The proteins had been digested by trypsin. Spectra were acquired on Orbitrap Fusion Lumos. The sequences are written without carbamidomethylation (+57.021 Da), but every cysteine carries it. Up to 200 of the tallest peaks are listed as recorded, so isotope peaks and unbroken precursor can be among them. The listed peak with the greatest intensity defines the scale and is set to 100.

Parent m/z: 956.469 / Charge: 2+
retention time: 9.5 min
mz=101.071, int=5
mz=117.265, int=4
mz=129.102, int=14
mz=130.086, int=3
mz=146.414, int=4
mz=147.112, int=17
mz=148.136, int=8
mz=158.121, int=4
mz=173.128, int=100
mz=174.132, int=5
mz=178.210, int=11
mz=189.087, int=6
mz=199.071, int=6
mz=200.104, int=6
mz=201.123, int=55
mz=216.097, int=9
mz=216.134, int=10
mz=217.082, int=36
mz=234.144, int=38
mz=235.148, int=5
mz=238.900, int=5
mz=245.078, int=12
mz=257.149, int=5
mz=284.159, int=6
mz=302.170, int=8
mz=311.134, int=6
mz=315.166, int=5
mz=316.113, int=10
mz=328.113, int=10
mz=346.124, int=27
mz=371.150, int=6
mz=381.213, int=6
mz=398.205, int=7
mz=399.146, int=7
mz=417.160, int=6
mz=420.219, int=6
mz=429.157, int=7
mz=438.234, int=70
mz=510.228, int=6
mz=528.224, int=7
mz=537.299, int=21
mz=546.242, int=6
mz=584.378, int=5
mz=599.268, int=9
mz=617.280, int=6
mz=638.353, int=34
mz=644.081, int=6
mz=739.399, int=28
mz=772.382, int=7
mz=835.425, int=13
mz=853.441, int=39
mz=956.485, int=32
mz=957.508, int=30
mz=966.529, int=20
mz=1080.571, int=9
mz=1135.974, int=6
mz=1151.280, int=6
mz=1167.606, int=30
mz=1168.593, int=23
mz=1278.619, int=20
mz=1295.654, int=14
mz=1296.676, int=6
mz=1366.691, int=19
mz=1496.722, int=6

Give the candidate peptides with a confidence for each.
{"TVTDEAQSNLNTTVGFSK": "near certain"}

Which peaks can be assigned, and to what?
| m/z | ion |
|---|---|
| 101.07 | Imm-Q |
| 129.10 | y1-H2O |
| 130.09 | y1-NH3 |
| 147.11 | y1 |
| 173.13 | a2 |
| 174.13 | a2 13C |
| 189.09 | internal TD-CO |
| 199.07 | internal TD-H2O |
| 200.10 | internal AQ |
| 201.12 | b2 |
| 216.10 | internal QS |
| 216.13 | y2-H2O |
| 217.08 | internal TD |
| 234.14 | y2 |
| 235.15 | y2 13C |
| 245.08 | internal DE |
| 284.16 | b3-H2O |
| 302.17 | b3 |
| 315.17 | internal SNL |
| 316.11 | internal DEA |
| 328.11 | internal TDE-H2O |
| 346.12 | internal TDE |
| 381.21 | y3 |
| 417.16 | internal TDEA |
| 420.22 | y4-H2O |
| 438.23 | y4 |
| 528.22 | b5-H2O |
| 537.30 | y5 |
| 546.24 | b5 |
| 599.27 | b6-H2O |
| 617.28 | b6 |
| 638.35 | y6 |
| 739.40 | y7 |
| 835.43 | y8-H2O |
| 853.44 | y8 |
| 966.53 | y9 |
| 1080.57 | y10 |
| 1167.61 | y11 |
| 1278.62 | y12-NH3 |
| 1295.65 | y12 |
| 1366.69 | y13 |